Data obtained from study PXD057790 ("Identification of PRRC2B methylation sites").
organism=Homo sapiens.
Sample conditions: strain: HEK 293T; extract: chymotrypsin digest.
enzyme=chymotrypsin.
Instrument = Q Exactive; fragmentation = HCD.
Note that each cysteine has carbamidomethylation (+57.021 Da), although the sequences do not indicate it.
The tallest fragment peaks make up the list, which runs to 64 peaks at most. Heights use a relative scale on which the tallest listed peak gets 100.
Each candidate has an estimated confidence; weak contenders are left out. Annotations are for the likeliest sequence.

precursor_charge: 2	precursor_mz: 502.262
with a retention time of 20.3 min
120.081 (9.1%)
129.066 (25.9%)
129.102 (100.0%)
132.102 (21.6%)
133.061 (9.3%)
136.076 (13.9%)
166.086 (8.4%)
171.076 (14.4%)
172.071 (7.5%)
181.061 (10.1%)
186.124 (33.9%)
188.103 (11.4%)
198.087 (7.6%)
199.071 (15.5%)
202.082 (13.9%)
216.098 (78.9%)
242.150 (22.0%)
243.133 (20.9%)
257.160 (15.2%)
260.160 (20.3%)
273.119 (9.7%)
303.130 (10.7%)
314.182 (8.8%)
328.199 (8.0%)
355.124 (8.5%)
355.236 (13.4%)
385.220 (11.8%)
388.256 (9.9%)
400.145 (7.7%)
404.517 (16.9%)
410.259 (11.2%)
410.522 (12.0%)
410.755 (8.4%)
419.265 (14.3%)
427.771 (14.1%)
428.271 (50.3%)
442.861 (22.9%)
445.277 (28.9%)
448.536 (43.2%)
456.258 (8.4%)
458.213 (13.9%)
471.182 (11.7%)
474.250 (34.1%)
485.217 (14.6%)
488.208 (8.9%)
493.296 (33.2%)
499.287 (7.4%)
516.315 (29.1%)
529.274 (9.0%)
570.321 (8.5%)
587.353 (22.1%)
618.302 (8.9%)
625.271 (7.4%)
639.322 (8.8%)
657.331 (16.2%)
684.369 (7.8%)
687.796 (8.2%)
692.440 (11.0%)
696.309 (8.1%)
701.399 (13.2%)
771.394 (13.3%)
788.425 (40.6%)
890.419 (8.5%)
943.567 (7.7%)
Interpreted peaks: 132.10 -> y1, 188.10 -> a2, 198.09 -> b2-H2O, 199.07 -> b2-NH3, 216.10 -> b2, 242.15 -> y2-H2O, 243.13 -> y2-NH3, 257.16 -> AGK internal, 260.16 -> y2, 273.12 -> SNA internal, 303.13 -> b3, 314.18 -> GKQ internal, 328.20 -> AAGK internal, 385.22 -> AGKQ internal, 388.26 -> y3, 400.15 -> b4-NH3, 445.28 -> y4, 471.18 -> b5-NH3, 488.21 -> b5, 499.29 -> y5-NH3, 516.32 -> y5, 570.32 -> y6-NH3, 587.35 -> y6, 684.37 -> y7-NH3, 701.40 -> y7, 771.39 -> y8-NH3, 788.43 -> y8
Putative peptide: TNSNAAGKQL
Conf.: 99%
Other possibilities: none
Modified residues: none
Formula: C40H70N14O16
Calculated monoisotopic mass: 1002.5094 Da
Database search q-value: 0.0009
Protein: SERPINE1 mRNA-binding protein 1 (SERBP1, Q8NC51)
Protein's organism: Homo sapiens
Observed mass: 1002.509 Da
Cleavage: one end was not made by the enzyme
Order taken from the database: T1-N2